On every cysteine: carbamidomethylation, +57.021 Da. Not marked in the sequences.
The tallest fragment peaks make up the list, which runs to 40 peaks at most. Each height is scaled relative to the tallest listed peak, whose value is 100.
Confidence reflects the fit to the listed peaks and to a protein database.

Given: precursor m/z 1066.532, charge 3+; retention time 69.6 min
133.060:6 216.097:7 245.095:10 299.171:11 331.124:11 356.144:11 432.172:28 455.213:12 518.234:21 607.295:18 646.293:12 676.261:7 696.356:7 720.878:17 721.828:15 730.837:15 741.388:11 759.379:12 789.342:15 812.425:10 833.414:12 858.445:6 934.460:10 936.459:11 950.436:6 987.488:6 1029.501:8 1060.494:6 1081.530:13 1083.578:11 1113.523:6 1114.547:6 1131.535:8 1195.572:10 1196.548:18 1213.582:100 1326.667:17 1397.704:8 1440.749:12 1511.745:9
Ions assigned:
133.060 → y1+
518.234 → y4+
646.293 → y5+
759.379 → y6+
858.445 → y7+
987.488 → y8+
1213.582 → y10+
607.295 → y10++
1326.667 → y11+
1397.704 → y12+
1511.745 → y13+
216.097 → b2+
331.124 → b3+
432.172 → b4+
676.261 → b6+
789.342 → b7+
1060.494 → b10+
1131.535 → b11+
1195.572 → y10-H2O+
1196.548 → y10-NH3+
1113.523 → b11-H2O+
245.095 → PM[Oxidation] internal
299.171 → LNA internal
356.144 → PEE internal
455.213 → PEEV internal
696.356 → PEEVIQ internal
Proposed sequence: TNDTPM[Oxidation]IGTLAGANSLLNALPEEVIQHTFN
P(correct): 90%
Other candidates: TNDTP[Oxidation]MIGTLAGANSLLNALPEEVIQHTFN [5%]
Modified residues: oxidation on M6
Chemical formula: C138H221N37O48S
Calculated monoisotopic mass: 3196.5710 Da
Intensity explained: 71%
Bonds covered: 17 of 29
Measured neutral mass: 3196.574 Da
Specificity: one end was not made by the enzyme
Stretches of unproven order: T1-N2, P5-M6, G8-L10, G12-L17, P21-E22, H27-F29

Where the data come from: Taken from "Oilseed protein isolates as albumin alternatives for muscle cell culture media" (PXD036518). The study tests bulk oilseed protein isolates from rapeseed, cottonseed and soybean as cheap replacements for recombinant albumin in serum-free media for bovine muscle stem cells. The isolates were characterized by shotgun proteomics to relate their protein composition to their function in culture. Sample conditions: organism: Glycine max; material: soybean protein isolate; extract: alkaline extraction, acid precipitation, soluble at pH 7.2, ultrafiltration 3 kDa. The proteins were cleaved with trypsin. Which instrument and fragmentation? Orbitrap Exploris 480 and HCD.